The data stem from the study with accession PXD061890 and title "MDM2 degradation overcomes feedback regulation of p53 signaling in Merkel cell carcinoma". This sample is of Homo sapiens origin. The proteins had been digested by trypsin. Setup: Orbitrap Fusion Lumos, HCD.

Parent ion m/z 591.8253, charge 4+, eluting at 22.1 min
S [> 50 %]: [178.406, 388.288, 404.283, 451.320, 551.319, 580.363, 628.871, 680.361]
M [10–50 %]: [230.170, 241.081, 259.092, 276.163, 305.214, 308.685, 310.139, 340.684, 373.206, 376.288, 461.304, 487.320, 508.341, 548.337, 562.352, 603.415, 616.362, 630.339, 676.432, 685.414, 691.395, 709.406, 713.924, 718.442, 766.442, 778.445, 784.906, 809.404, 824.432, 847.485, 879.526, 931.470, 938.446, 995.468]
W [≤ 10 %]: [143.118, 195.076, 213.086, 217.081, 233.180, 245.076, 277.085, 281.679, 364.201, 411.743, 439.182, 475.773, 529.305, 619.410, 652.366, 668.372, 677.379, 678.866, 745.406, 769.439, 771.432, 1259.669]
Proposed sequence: [+304.2071]-VM[+15.9949]EEEGLK[+304.2071]DEEK[+304.2071]
How sure: high
Mods: a TMTpro tag on the N-terminus, oxidation on M2, a TMTpro tag on K8 and a TMTpro tag on K12
Elemental formula: C83[13C]21H173N17[15N]6O35S
Theoretical neutral mass: 2363.2712 Da
Explained intensity: 67%
Bonds covered: 11 of 11
Source protein: Serine/threonine-protein kinase 38 (STK38, Q15208)
Location: 51-62
Protein's organism: Homo sapiens
Measured neutral mass: 2363.272 Da
Stretches of unproven order: none
Fragment assignments: 217.08 = internal-DE-CO, 241.08 = internal-EE-H2O, 245.08 = internal-DE, 259.09 = internal-EE, 277.09 = internal-M[+15.9949]E, 281.68 = y2-H2O^2+, 305.21 = cleaved tag, 376.29 = a1, 404.28 = b1, 451.32 = y1, 487.32 = b2-CH4SO, 548.34 = internal-K[+304.2071]D, 551.32 = b2, 562.35 = y2-H2O, 580.36 = y2, 603.42 = internal-GLK[+304.2071], 616.36 = b3-CH4SO, 628.87 = y5^2+, 652.37 = a3, 677.38 = internal-K[+304.2071]DE, 680.36 = b3, 685.41 = y6^2+, 691.40 = y3-H2O, 709.41 = y3, 713.92 = y7^2+, 718.44 = internal-GLK[+304.2071]D, 745.41 = b4-CH4SO, 769.44 = y8-H2O^2+, 778.45 = y8^2+, 809.40 = b4, 824.43 = y4, 931.47 = b6-CH4SO, 938.45 = b5, 995.47 = b6